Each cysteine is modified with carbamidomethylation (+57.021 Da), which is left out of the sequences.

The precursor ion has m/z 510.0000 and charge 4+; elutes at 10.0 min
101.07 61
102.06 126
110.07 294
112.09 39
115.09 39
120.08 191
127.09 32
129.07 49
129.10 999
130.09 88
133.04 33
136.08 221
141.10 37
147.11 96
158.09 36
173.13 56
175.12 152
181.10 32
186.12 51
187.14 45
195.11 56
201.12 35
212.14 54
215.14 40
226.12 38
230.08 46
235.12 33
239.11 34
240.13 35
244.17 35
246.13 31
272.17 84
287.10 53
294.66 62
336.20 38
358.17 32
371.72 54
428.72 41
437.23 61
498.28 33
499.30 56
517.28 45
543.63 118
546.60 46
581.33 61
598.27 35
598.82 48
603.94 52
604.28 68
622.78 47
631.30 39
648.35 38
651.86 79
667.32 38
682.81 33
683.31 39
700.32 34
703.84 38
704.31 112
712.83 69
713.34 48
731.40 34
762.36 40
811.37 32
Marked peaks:
175.12,y1+
272.17,y2+
294.66,y4++
437.23,y6++
631.30,y9++
712.83,y10++
762.36,y11++
603.94,y14+++
158.09,y1-NH3+
700.32,y5-NH3+
428.72,y6-NH3++
622.78,y9-NH3++
704.31,y10-NH3++
811.37,y12-NH3++
287.10,int GNN[+0.9840]
102.06,imm. E
112.09,imm. R-NH3
133.04,imm. C(cam)
136.08,imm. Y
604.28,y14+++ isotope
Top candidate: VKGNN[+0.9840]VYCLDRECRPR
Reliability: about even, 50%
Also possible: VKGN[+0.9840]NVYCLDRECRPR, about even, 45%
Source protein: Coatomer subunit alpha (COPA, P53621) | Protein positions: 573-588 | Organism: Homo sapiens | Precursor neutral mass: 2035.971 Da

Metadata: The sample was taken from Homo sapiens. Sample conditions: material: fibroblast cells; treatment: interleukin 1-beta; extract: nuclear protein fraction; method: data-dependent LC-MS/MS, Q Exactive, label-free. Enzyme: trypsin. Which fragmentation method? HCD.